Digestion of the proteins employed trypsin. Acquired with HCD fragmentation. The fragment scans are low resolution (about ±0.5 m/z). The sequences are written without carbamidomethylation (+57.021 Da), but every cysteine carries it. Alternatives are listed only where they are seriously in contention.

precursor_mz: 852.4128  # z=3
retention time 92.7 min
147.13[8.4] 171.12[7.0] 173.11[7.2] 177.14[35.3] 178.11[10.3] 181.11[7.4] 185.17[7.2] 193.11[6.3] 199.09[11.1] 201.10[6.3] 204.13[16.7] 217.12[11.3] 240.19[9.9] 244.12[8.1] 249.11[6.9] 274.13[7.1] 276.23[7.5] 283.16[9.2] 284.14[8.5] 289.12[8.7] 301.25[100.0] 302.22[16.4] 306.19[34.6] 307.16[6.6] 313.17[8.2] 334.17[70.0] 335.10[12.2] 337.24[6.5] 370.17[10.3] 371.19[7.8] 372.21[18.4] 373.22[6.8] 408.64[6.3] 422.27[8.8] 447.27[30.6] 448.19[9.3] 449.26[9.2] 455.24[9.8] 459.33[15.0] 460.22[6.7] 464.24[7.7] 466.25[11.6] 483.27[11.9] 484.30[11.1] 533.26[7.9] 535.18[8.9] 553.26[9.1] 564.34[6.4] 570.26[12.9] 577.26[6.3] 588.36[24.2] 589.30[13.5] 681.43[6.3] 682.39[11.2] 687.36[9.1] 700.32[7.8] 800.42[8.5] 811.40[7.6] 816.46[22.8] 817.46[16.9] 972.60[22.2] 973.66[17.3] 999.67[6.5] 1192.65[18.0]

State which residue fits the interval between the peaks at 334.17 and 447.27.
The distance between the peaks is 113.10, which fits the residue mass of leucine or isoleucine (L/I), 113.08.

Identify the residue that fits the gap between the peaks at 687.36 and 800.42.
gap=113.06; residue=leucine or isoleucine (L/I); residue mass=113.08

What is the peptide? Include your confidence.
GFEIPTNGLSEFAGYGDLVESAPGK - confident

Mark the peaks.
147.13 y1, 177.14 a2, 204.13 y2, 283.16 y3-H2O, 301.25 y3, 306.19 a3, 334.17 b3, 372.21 y4, 447.27 b4, 448.19 b4 isotope, 459.33 y5, 570.26 y6-H2O, 588.36 y6, 682.39 b13^2+, 687.36 y7, 800.42 y8, 816.46 b8, 972.60 y10, 973.66 y10 isotope, 1192.65 y12

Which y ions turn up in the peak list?
y1, y2, y3, y4, y5, y6, y7, y8, y10 and y12.

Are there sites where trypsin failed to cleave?
No site was missed.